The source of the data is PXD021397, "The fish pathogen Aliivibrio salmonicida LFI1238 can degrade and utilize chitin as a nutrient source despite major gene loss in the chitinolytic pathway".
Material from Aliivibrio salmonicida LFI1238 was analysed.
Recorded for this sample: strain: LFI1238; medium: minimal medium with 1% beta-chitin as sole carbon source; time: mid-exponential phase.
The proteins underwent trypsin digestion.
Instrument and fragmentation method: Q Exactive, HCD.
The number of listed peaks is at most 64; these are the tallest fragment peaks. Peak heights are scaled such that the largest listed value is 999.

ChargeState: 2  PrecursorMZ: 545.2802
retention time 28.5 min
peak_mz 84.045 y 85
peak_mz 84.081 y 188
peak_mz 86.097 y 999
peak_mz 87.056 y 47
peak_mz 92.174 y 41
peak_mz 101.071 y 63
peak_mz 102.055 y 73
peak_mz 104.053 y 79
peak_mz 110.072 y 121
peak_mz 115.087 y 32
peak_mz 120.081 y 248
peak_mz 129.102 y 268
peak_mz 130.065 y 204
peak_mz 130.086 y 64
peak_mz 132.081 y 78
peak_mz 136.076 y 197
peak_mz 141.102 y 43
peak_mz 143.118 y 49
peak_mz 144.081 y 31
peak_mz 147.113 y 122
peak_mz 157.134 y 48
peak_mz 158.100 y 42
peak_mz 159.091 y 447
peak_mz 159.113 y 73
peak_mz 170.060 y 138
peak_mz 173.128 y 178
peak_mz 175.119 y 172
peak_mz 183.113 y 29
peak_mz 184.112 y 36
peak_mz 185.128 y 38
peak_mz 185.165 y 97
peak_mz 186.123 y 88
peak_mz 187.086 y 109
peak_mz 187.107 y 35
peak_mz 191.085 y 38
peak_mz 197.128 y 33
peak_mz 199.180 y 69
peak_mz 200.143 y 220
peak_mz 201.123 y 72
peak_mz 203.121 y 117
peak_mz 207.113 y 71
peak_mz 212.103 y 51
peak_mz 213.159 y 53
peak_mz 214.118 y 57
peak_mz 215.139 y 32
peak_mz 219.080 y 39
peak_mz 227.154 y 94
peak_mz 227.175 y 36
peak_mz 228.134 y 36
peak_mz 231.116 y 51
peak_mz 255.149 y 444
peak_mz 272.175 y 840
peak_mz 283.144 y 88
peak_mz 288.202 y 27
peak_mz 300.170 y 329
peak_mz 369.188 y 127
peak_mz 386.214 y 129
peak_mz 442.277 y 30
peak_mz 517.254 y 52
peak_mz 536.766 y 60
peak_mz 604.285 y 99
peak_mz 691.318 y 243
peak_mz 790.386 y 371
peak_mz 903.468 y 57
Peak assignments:
175.119: y1
386.214: y3
517.254: y4
604.285: y5
691.318: y6
790.386: y7
903.468: y8
300.170: b2
369.188: y3-NH3
272.175: a2
536.766: precursor-NH3^2
159.113: int(VS-CO)
185.165: int(LV-CO)
187.107: int(VS)
191.085: int(SM-CO)
212.103: int(PN)
213.159: int(LV)
219.080: int(SM)
86.097: imm L/I
87.056: imm N
104.053: imm M
159.091: imm W
Interpretation: WLVSSMPNR
Reliability: 99%
Alternatives: nothing close
Formula: C48H76N14O13S
Monoisotopic mass: 1088.5437 Da
Precursor error: +2.0 ppm
Share of listed intensity explained: 52%
Bond coverage: 7 of 8
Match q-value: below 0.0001
Source protein: Probable HTH-type transcriptional regulator LeuO (leuO, B6EMM9)
Location: 261-269
Species: Aliivibrio salmonicida
Observed mass: 1088.546 Da